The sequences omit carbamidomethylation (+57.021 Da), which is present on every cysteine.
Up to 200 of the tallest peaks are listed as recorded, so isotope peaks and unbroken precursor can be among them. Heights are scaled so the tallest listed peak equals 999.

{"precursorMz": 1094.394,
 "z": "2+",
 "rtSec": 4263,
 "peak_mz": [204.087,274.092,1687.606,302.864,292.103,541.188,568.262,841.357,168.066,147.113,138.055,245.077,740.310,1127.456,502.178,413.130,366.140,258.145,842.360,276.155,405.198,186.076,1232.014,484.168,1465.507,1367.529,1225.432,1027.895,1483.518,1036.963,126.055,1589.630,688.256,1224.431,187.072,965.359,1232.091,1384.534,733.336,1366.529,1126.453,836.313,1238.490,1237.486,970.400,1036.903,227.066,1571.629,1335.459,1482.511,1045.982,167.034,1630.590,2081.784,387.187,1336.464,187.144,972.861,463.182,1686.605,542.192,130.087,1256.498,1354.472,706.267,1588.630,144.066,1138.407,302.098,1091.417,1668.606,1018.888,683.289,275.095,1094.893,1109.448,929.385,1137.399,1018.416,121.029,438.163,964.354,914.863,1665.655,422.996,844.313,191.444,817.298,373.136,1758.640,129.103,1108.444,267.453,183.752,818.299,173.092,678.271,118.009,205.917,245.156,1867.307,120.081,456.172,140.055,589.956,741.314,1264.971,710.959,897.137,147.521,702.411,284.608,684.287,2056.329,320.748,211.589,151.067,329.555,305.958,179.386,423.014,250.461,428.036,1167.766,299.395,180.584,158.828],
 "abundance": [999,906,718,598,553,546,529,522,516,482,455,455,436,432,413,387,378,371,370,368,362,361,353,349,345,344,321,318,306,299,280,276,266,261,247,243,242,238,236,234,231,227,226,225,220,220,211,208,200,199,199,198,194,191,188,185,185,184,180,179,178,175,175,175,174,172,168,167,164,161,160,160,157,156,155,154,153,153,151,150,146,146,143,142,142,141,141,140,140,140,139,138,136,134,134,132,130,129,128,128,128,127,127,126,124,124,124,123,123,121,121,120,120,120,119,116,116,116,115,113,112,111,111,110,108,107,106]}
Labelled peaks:
* 147.113 = y1 +K
* 276.155 = y2 +E
* 405.198 = y3 +E
* 568.262 = y4 +Y
* 683.289 = y5 +D
* 740.310 = y6 +G
* 841.357 = y7 +T
* 970.400 = y8 +E
* 1137.399 = y9 +S(ph)
* 1224.431 = y10 +S
* 1482.511 = y12 +EE
* 1686.605 = y14 +GF
* 245.077 = b2 +ED
* 502.178 = b5 +EGA
* 706.267 = b7 +GF
* 964.354 = b9 +EE
* 129.103 = y1-H2O
* 130.087 = y1-NH3
* 258.145 = y2-H2O
* 387.187 = y3-H2O
* 1126.453 = y10-H3PO4
* 1335.459 = y11-H2O
* 1384.534 = y12-H3PO4
* 1588.630 = y14-H3PO4
* 1668.606 = y14-H2O
* 227.066 = b2-H2O
* 413.130 = b4-H2O
* 484.168 = b5-H2O
* 541.188 = b6-H2O
* 688.256 = b7-H2O
* 817.298 = b8-H2O
* 678.271 = a7
* 302.098 = internal DEG
* 373.136 = internal DEGA
* 463.182 = internal GFEE
* 120.081 = imm F
* 542.192 = b6-H2O M+1
* 684.287 = y5 M+1
* 741.314 = y6 M+1
* 818.299 = b8-H2O M+1
* 842.360 = y7 M+1
* 1138.407 = y9 M+1
* 1225.432 = y10 M+1
* 1336.464 = y11-H2O M+1
* 1483.518 = y12 M+1
* 1589.630 = y14-H3PO4 M+1
First choice: EDEGAGFEESS(ph)ETGDYEEK (prob. 85%); or EDEGAGFEES(ph)SETGDYEEK (prob. 15%)
The fragments leave the site open.
PTMs: phosphorylation on S11; Monoisotopic mass: 2186.7689 Da; Backbone bonds with an ion: 13 of 18; Cleavage: one end was not made by the enzyme; Residues whose order the peaks leave open: E1-D2, E3-A5, G6-F7

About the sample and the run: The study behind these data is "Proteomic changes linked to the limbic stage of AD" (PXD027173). The sample is from Homo sapiens. Experimental condition: material: brain tissue, entorhinal cortex; clinical group: Alzheimer's disease (Braak stage III-IV); extract: Fe(III)-IMAC phosphopeptide enrichment. Peptides were generated by digestion with trypsin. Instrument and fragmentation method: Q Exactive HF, HCD.